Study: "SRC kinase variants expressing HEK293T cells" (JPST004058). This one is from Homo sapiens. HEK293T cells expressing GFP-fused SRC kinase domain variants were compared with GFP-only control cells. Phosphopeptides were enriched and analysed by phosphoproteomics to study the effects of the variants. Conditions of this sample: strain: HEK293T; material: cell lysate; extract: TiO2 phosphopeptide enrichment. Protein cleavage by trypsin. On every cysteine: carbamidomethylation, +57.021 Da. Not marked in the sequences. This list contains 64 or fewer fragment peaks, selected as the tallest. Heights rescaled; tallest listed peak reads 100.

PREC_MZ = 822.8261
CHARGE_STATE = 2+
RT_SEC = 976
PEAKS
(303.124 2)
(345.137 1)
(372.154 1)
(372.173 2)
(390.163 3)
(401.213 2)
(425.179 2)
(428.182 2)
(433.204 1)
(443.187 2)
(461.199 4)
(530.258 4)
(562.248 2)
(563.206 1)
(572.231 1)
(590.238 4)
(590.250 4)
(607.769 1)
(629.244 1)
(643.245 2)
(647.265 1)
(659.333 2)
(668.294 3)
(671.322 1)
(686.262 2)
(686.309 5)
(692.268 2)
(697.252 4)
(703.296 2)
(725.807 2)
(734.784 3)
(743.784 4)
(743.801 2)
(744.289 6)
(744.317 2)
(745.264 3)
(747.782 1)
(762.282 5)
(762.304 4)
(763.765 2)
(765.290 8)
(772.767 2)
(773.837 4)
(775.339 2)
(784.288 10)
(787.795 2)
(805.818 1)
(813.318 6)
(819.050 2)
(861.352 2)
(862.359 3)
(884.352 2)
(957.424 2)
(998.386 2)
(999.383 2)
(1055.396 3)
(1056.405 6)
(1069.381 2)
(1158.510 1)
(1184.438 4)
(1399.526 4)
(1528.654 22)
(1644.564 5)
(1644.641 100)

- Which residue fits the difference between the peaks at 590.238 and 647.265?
  The gap amounts to 57.027; the matching residue is glycine (G) at residue mass 57.021.

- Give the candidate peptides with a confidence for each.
  1) SASSGAEGDVSS(+79.97)EREP | 0.85
2) SASSGAEGDVS(+79.97)SEREP | 0.10
The peaks do not settle the modification site.

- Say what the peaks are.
  1644.641 [prec], 784.288 [y6], 765.290 [b15(2+)], 744.289 [b9-H2O], 686.309 [y6-H3PO4], 762.282 [b9], 1399.526 [y13], 773.837 [prec-H3PO4(2+)], 530.258 [y4], 743.784 [y14(2+)], 590.238 [b7], 461.199 [b6], 697.252 [y5], 1184.438 [y10], 1055.396 [y9], 734.784 [y14-H2O(2+)], 390.163 [b5], 401.213 [y3], 999.383 [y8 iso1], 998.386 [y8], 861.352 [b10], 692.268 [b14-NH3(2+)], 562.248 [a7], 443.187 [b6-H2O], 957.424 [y9-H3PO4], 433.204 [a6], 607.769 [y12-H3PO4(2+)], 345.137 [int(SGAE)], 647.265 [b8], 572.231 [b7-H2O], 629.244 [b8-H2O], 372.154 [b5-H2O]

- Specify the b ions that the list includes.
  b5, b6, b7, b8, b9, b10 and b15.

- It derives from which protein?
  D-aminoacyl-tRNA deacylase 1 (DTD1, Q8TEA8), residues 194 to 209.

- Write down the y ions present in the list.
  y3, y4, y5, y6, y8, y9, y10, y13 and y14.